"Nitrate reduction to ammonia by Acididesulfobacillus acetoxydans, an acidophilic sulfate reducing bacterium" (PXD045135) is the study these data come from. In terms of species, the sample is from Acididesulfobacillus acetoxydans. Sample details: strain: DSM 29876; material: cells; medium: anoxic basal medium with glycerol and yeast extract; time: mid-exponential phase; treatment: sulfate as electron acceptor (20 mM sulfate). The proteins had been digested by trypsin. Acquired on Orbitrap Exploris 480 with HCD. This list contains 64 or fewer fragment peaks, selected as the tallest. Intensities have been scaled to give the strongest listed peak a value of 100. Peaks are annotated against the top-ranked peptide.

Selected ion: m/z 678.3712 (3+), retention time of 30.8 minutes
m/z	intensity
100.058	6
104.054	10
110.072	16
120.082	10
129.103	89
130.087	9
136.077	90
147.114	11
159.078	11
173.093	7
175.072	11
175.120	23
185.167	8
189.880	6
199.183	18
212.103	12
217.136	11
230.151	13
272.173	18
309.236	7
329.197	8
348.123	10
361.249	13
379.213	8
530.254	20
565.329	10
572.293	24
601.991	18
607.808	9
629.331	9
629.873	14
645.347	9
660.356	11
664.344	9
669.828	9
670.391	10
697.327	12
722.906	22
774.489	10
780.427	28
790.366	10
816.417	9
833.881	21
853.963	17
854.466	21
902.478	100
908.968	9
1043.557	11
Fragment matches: 175.12 is y1 | 629.87 is y10^2 | 722.91 is y12^2 | 780.43 is y13^2 | 853.96 is y14^2 | 902.48 is y15^2 | 601.99 is y15^3 | 230.15 is b2 | 120.08 is F immonium | 854.47 is y14^2+i
Suggested sequence: TKPFDADFLLLSPREQR
Conf.: 0.90
Other contenders: n/a
Modified residues: none
Chemical formula: C92H145N25O27
Calculated mass: 2032.0742 Da
Mass error: +8.6 ppm
Cleavages seen: 6 of 16
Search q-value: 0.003
Taxon: Acididesulfobacillus acetoxydans
Order taken from the database: T1-K2, A6-D7, F8-Q16